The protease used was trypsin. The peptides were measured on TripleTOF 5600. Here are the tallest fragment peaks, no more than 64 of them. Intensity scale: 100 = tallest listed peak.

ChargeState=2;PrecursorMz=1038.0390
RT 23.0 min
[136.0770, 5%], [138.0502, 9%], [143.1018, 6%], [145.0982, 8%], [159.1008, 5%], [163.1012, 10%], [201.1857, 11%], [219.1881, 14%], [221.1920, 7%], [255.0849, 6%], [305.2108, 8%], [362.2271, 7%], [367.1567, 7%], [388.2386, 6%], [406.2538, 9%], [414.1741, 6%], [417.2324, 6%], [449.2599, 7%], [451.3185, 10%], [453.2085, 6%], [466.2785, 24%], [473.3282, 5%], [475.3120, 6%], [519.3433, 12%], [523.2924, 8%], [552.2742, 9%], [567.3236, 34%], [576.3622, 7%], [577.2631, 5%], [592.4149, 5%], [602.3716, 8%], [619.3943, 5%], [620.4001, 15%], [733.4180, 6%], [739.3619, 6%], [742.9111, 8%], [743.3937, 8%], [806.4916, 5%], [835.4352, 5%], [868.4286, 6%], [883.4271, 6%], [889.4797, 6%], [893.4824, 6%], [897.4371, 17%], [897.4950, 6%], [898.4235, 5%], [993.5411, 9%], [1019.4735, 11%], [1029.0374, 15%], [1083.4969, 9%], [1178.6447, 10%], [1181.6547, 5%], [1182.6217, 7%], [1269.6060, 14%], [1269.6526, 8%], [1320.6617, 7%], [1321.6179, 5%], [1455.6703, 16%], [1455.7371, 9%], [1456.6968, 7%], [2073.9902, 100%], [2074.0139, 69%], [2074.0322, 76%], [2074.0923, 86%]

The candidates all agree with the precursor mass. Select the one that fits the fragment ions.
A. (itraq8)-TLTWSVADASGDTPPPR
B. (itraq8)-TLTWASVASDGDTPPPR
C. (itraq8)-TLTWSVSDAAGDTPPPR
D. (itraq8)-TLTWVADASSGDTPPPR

Option A. How many b and y ions match? 11 for A, 8 for B, 9 for C and 8 for D.

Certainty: almost certain
Fragment ions: 466.2785 -> y4, 567.3236 -> y5, 739.3619 -> y7, 897.4371 -> y9, 1083.4969 -> y11, 1269.6060 -> y13, 1455.6703 -> y14, 406.2538 -> b1, 519.3433 -> b2, 620.4001 -> b3, 1178.6447 -> b8, 602.3716 -> b3-H2O, 1029.0374 -> precursor-H2O²⁺, 305.2108 -> intact tag